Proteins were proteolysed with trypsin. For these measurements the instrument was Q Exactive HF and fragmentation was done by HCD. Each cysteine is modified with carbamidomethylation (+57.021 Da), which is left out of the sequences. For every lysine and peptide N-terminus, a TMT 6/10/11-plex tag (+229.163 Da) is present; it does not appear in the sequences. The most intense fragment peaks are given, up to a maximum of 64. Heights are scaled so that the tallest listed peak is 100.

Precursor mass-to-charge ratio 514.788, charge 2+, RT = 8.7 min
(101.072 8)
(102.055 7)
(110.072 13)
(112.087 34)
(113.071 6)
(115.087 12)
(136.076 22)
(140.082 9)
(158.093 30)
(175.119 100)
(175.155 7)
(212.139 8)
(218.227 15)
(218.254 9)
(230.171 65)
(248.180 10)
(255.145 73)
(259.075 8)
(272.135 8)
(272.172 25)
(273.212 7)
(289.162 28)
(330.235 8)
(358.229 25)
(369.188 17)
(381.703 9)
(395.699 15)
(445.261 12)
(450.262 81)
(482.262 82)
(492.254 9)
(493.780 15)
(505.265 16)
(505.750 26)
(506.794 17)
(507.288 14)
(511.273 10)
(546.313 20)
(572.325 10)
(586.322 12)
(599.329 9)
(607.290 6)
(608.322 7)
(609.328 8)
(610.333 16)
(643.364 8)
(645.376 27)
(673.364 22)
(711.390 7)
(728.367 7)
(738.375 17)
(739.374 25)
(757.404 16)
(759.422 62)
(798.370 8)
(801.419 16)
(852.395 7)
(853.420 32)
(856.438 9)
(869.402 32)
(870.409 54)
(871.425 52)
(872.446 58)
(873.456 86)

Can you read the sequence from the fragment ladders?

The neutral mass calculated from the precursor m/z 514.788 and charge 2+ is 1027.561 Da.

Stepping through the y ions from the C-terminus, beginning from water plus a proton (19.018):
y1 175.119: +156.101 = R
y2 272.172: +97.053 = P
y? 599.329: +327.157 = unidentified residues
y? 728.367: +129.038 = E
Remaining mass between the last y ion and MH+: 300.20 = A with the terminal +229.16

Start at 1.007 (a proton) and follow the b series from the N-terminus:
b? 572.325: +571.318 = unidentified residues
b? 643.364: +71.039 = A
b? 757.404: +114.040 = N
Final b -> MH+ less water: 253.15 = a gap that fits P + R (order open)

Joining the ladders at b 572.325 and y 599.329: 142.08 = a mass that would fit A + A

These singly charged ions give only part of the sequence: AE{142.08}ANPR.

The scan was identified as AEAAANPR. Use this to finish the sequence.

The gap of 142.08 is AA, calculated 142.074.
The whole peptide comes to 1027.561 Da, against 1027.561 measured.

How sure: 99%
Peak assignments: imm(E) 102.055; imm(R-NH3) 112.087; y1-NH3 158.093; y1 175.119; cleaved tag 230.171; y2-NH3 255.145; y2 272.172; a1 273.212; y3-NH3 369.188; b4 572.325; y6 599.329; b5 643.364; y7 728.367; b6 757.404